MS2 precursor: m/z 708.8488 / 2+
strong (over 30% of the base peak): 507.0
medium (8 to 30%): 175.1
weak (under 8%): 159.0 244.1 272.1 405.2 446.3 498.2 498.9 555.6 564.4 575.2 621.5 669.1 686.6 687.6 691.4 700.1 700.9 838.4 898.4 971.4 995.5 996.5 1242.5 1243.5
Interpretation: GTMDPALREAAER
Probability: 0.99
Could also be: none close
Molecular formula: C57H97N19O21S
Calculated monoisotopic mass: 1415.6827 Da
Mass error: +0.2 ppm
Matched intensity: 84%
Cleavages seen: 4 of 12
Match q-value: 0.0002
Protein: Importin-7 (IPO7, O95373)
Protein positions: 12-24
Organism: Homo sapiens
Observed mass: 1415.683 Da
Order not shown by the fragments: G1-D4, P5-R8, A10-E12
Labelled peaks: 507.0 is y9^2, 175.1 is y1, 700.1 is precursor-18^2, 995.5 is y9-17, 1242.5 is b12, 1243.5 is b12 iso1, 446.3 is y4, 996.5 is y9-17 iso1, 272.1 is b3-18, 575.2 is y5

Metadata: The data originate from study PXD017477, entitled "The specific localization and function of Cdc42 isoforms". The sample analysed here came from Homo sapiens. Sample conditions: strain: HEK; material: cell lysate; extract: GFP-Trap immunoprecipitation, on-bead trypsin/LysC digest; time: 2 days after transfection. Proteins were subjected to digestion with trypsin. Run on Orbitrap Fusion, fragmented with HCD. Fragment tolerance: 0.5 m/z.